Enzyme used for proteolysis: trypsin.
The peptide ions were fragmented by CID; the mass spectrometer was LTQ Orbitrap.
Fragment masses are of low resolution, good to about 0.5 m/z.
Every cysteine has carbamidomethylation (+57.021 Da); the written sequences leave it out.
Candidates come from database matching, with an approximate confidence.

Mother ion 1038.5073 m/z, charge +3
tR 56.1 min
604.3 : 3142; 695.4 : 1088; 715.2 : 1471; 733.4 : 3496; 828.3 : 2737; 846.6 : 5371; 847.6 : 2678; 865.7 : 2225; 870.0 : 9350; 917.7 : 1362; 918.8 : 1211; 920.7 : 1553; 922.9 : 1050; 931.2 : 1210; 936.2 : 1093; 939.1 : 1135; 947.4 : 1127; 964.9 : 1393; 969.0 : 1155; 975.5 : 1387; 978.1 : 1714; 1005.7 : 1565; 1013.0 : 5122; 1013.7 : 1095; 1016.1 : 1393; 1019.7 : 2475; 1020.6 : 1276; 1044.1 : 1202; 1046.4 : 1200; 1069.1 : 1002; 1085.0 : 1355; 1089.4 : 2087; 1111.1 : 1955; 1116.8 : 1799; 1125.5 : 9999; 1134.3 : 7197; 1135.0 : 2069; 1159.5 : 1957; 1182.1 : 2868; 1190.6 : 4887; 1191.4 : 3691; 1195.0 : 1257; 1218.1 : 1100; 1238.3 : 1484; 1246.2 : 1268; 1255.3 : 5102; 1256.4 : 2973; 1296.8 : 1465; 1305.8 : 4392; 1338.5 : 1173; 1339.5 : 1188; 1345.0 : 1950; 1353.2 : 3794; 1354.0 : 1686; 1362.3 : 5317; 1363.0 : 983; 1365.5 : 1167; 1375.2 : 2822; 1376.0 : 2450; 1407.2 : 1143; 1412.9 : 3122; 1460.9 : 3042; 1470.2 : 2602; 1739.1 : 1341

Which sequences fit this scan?
CEPFERVQIDTPEEYMGSVIETISQR
Certainty: high

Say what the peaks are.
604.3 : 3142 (y5); 695.4 : 1088 (none); 715.2 : 1471 (none); 733.4 : 3496 (y6); 828.3 : 2737 (none); 846.6 : 5371 (y7); 847.6 : 2678 (y7 isotope); 865.7 : 2225 (none); 870.0 : 9350 (y15²⁺); 917.7 : 1362 (none); 918.8 : 1211 (none); 920.7 : 1553 (y16²⁺); 922.9 : 1050 (none); 931.2 : 1210 (none); 936.2 : 1093 (none); 939.1 : 1135 (none); 947.4 : 1127 (b15²⁺); 964.9 : 1393 (none); 969.0 : 1155 (none); 975.5 : 1387 (none); 978.1 : 1714 (y17²⁺); 1005.7 : 1565 (none); 1013.0 : 5122 (b16²⁺); 1013.7 : 1095 (none); 1016.1 : 1393 (none); 1019.7 : 2475 (none); 1020.6 : 1276 (none); 1044.1 : 1202 (none); 1046.4 : 1200 (b8); 1069.1 : 1002 (none); 1085.0 : 1355 (b18²⁺); 1089.4 : 2087 (none); 1111.1 : 1955 (none); 1116.8 : 1799 (none); 1125.5 : 9999 (b19-H2O²⁺); 1134.3 : 7197 (b19²⁺); 1135.0 : 2069 (none); 1159.5 : 1957 (b9); 1182.1 : 2868 (b20-H2O²⁺); 1190.6 : 4887 (none); 1191.4 : 3691 (b20²⁺); 1195.0 : 1257 (none); 1218.1 : 1100 (none); 1238.3 : 1484 (none); 1246.2 : 1268 (none); 1255.3 : 5102 (none); 1256.4 : 2973 (none); 1296.8 : 1465 (none); 1305.8 : 4392 (none); 1338.5 : 1173 (none); 1339.5 : 1188 (none); 1345.0 : 1950 (none); 1353.2 : 3794 (none); 1354.0 : 1686 (none); 1362.3 : 5317 (none); 1363.0 : 983 (b23²⁺); 1365.5 : 1167 (none); 1375.2 : 2822 (none); 1376.0 : 2450 (none); 1407.2 : 1143 (none); 1412.9 : 3122 (y24²⁺); 1460.9 : 3042 (none); 1470.2 : 2602 (b25²⁺); 1739.1 : 1341 (none)

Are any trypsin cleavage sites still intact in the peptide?
1 altogether: after R6.

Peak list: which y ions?
y5, y6, y7, y15, y16, y17 and y24.

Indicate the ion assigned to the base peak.
The ion at m/z 1125.5 is b19-H2O²⁺, corresponding to the first 19 residues (CEPFERVQIDTPEEYMGSV), charge 2+ after loss of water.